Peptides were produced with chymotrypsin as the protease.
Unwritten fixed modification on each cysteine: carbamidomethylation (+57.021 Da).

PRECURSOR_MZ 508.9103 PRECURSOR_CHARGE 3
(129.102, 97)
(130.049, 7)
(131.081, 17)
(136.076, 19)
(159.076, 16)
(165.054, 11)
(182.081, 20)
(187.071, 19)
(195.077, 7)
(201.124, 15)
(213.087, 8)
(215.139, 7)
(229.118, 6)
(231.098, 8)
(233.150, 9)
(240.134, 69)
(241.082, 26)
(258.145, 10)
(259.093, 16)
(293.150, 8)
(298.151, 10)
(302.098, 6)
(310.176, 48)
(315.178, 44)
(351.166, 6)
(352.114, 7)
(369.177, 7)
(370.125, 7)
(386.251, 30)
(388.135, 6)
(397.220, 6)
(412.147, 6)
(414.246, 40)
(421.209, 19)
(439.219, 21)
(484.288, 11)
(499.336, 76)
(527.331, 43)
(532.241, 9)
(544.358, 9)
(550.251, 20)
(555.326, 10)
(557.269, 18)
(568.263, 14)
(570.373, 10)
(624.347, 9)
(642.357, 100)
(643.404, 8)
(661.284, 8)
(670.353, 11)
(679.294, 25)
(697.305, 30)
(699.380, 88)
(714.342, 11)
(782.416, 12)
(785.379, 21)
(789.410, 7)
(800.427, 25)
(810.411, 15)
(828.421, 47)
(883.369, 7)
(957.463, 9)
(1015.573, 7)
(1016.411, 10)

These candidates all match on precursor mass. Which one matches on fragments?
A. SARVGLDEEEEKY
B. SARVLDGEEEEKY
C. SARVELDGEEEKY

Choice B, SARVLDGEEEEKY. Totals of matched b and y ions: 11 for A, 14 for B and 10 for C.

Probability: 99%
Matched peaks:
  182.081 y1
  310.176 y2
  439.219 y3
  568.263 y4
  697.305 y5
  883.369 y7
  159.076 b2
  315.178 b3
  414.246 b4
  527.331 b5
  642.357 b6
  699.380 b7
  828.421 b8
  957.463 b9
  293.150 y2-17
  421.209 y3-18
  550.251 y4-18
  679.294 y5-18
  298.151 b3-17
  397.220 b4-17
  624.347 b6-18
  810.411 b8-18
  131.081 a2
  386.251 a4
  499.336 a5
  800.427 a8
  187.071 internal GE
  201.124 internal LD-28
  229.118 internal LD
  231.098 internal EE-28
  240.134 internal EK-18
  241.082 internal EE-18
  258.145 internal EK
  259.093 internal EE
  302.098 internal DGE
  370.125 internal EEE-18
  388.135 internal EEE
  484.288 internal RVLD
  136.076 imm(Y)